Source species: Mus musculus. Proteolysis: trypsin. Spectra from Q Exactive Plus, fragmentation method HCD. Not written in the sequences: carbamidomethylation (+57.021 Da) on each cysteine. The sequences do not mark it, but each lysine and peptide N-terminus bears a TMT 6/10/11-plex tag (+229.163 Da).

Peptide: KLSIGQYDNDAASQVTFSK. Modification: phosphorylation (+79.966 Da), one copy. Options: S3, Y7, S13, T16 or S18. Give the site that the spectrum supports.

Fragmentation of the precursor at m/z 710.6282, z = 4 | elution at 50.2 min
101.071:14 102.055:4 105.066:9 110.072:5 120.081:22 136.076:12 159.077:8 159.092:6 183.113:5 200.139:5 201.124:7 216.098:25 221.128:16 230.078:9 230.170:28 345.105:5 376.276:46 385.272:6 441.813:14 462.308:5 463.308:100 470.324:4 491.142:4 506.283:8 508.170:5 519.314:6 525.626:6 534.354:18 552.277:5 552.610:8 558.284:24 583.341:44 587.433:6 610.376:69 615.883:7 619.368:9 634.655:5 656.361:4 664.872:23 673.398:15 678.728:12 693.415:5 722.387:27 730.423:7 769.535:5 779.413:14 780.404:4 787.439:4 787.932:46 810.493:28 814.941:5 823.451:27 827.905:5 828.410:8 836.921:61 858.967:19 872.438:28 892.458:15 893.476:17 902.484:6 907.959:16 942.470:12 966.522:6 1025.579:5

What is seen for b5 2+ at 519.314 and b6 2+ at 583.341 fits S3 and does not fit Y7. Ion(s) b6 2+ at 583.341, b10 2+ at 836.921 and b11 2+ at 872.438: match for S3, no match for S13. Fits S3, not T16: b6 2+ at 583.341, y5 at 810.493 and b10 2+ at 836.921. The modification lies on S3, hence KLS(ph)IGQYDNDAASQVTFSK.

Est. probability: 99%
Labelled peaks: immonium Q at 101.071, immonium F at 120.081, immonium Y at 136.076, int AS at 159.077, int VT-H2O at 183.113, int VT at 201.124, int SQ at 216.098, int DN at 230.078, intact tag at 230.170, int DND at 345.105, y1 at 376.276, b3-H3PO4 2+ at 385.272, b4-H3PO4 2+ at 441.813, y2 at 463.308, b5-H3PO4 2+ at 470.324, int YDND at 508.170, b5 2+ at 519.314, b6-H3PO4 2+ at 534.354, b6 2+ at 583.341, b1 at 587.433, y3 at 610.376, b7-H3PO4 2+ at 615.883, b7-NH3 2+ at 656.361, b7 2+ at 664.872, b8-H3PO4 2+ at 673.398, y4-H2O at 693.415, b8 2+ at 722.387, b9-H3PO4 2+ at 730.423, b3-H3PO4 at 769.535, b9 2+ at 779.413, b10-H3PO4 2+ at 787.932, y5 at 810.493, b11-H3PO4 2+ at 823.451, b10-NH3 2+ at 828.410, b10 2+ at 836.921, b12-H3PO4 2+ at 858.967, b11 2+ at 872.438, b13-H3PO4 2+ at 902.484, b12 2+ at 907.959, b13-H2O 2+ at 942.470, b14-H3PO4 2+ at 966.522, y7 at 1025.579